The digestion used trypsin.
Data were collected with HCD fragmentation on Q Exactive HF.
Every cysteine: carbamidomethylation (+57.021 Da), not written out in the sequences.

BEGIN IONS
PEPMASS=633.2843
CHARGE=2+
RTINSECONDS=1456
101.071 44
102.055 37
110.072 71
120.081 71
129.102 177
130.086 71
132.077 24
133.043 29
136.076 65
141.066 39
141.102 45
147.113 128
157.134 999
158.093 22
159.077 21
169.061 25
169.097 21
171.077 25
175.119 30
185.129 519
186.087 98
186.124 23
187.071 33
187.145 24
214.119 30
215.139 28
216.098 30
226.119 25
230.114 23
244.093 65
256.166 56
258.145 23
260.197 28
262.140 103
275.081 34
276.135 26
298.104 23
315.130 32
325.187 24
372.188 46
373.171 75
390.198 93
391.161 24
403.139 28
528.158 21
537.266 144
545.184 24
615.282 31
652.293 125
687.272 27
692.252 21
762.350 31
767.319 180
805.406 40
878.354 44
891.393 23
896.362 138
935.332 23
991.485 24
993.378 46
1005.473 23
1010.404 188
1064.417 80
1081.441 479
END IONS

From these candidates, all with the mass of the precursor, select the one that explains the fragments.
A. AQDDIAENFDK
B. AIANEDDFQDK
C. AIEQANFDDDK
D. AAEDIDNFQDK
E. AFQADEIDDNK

Answer B: AIANEDDFQDK. Compare the matched b and y ions: 4 for A, 11 for B, 4 for C, 4 for D and 1 for E.

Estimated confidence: 99%
Explained peaks:
147.11 → y1
262.14 → y2
390.20 → y3
537.27 → y4
652.29 → y5
767.32 → y6
896.36 → y7
1010.40 → y8
1081.44 → y9
185.13 → b2
256.17 → b3
129.10 → y1-18
130.09 → y1-17
372.19 → y3-18
373.17 → y3-17
878.35 → y7-18
993.38 → y8-17
1064.42 → y9-17
157.13 → a2
158.09 → AN-28 internal
186.09 → AN internal
216.10 → NE-28 internal
244.09 → NE internal
276.14 → FQ internal
315.13 → ANE internal
391.16 → DFQ internal
101.07 → imm. Q
102.06 → imm. E
120.08 → imm. F